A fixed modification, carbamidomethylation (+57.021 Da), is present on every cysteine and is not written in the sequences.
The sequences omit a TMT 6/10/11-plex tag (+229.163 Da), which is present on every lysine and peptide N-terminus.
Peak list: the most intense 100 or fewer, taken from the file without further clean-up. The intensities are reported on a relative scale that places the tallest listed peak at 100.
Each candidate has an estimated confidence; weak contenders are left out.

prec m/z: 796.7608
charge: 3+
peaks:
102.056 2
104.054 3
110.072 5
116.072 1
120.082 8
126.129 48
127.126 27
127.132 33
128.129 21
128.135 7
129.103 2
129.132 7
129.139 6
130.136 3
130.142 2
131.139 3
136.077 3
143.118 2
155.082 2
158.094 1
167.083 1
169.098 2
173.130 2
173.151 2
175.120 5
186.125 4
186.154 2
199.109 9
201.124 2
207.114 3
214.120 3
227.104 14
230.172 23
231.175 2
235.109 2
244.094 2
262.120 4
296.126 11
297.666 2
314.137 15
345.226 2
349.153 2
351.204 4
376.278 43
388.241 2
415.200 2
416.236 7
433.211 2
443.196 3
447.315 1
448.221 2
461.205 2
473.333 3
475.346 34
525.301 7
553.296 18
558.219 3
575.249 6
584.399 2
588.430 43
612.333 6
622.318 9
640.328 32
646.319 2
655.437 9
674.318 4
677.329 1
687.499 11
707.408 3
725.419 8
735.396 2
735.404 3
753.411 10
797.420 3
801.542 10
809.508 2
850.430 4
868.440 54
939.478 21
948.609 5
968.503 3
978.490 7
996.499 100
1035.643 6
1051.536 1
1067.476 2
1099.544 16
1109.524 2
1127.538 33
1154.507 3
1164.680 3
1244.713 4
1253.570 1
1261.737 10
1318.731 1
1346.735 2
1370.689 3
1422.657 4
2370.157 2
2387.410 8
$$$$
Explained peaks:
| m/z | ion |
|---|---|
| 376.278 | y(1) |
| 475.346 | y(2) |
| 588.430 | y(3) |
| 687.499 | y(4) |
| 801.542 | y(5) |
| 948.609 | y(6) |
| 1035.643 | y(7) |
| 1164.680 | y(8) |
| 1261.737 | y(9) |
| 416.236 | b(2) |
| 553.296 | b(3) |
| 640.328 | b(4) |
| 753.411 | b(5) |
| 868.440 | b(6) |
| 939.478 | b(7) |
| 996.499 | b(8) |
| 1127.538 | b(9) |
| 1244.713 | y(9)-NH3 |
| 622.318 | b(4)-H2O |
| 735.396 | b(5)-H2O |
| 850.430 | b(6)-H2O |
| 978.490 | b(8)-H2O |
| 1109.524 | b(9)-H2O |
| 1422.657 | b(12)-H2O |
| 388.241 | a(2) |
| 525.301 | a(3) |
| 612.333 | a(4) |
| 725.419 | a(5) |
| 968.503 | a(8) |
| 1099.544 | a(9) |
| 173.130 | internal SI-CO |
| 186.125 | internal NV-CO |
| 199.109 | internal PE-CO |
| 201.124 | internal SI |
| 207.114 | internal SF-CO |
| 214.120 | internal NV |
| 227.104 | internal PE |
| 235.109 | internal SF |
| 244.094 | internal DAG |
| 262.120 | internal FN |
| 296.126 | internal PES-H2O |
| 314.137 | internal PES |
| 349.153 | internal SFN |
| 448.221 | internal SFNV |
| 461.205 | internal PESF |
| 575.249 | internal PESFN |
| 674.318 | internal PESFNV |
| 102.056 | E immonium |
| 104.054 | M immonium |
| 110.072 | H immonium |
| 120.082 | F immonium |
| 230.172 | tag ion |
| 126.129 | tag reporter |
| 127.126 | tag reporter |
| 127.132 | tag reporter |
| 128.129 | tag reporter |
| 128.135 | tag reporter |
| 129.132 | tag reporter |
| 129.139 | tag reporter |
| 130.136 | tag reporter |
| 130.142 | tag reporter |
| 131.139 | tag reporter |
| 231.175 | tag ion M+1 |
Proposed peptides:
#1 GEHSIDAGMPESFNVLVK (very strong)
Modified residues: only the fixed ones
Formula: C100[13C]8H172N24[15N]2O32S
Theoretical neutral mass: 2387.2561 Da
Precursor mass error: +1.9 ppm
Matched intensity: 89%
Bond coverage: 16 of 17
Protein match: DNA-directed RNA polymerase subunit beta (rpoB, Q0K606)
Protein positions: 1337-1354
Observed mass: 2387.261 Da

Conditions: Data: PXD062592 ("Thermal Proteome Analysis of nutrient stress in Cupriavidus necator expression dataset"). Source species: Cupriavidus necator H16. Sample details: strain: H16; material: cells. Digestion enzyme: trypsin. These spectra were measured on Q Exactive. Multiply charged fragments may be listed at their singly charged m/z, since the data were charge-deconvoluted.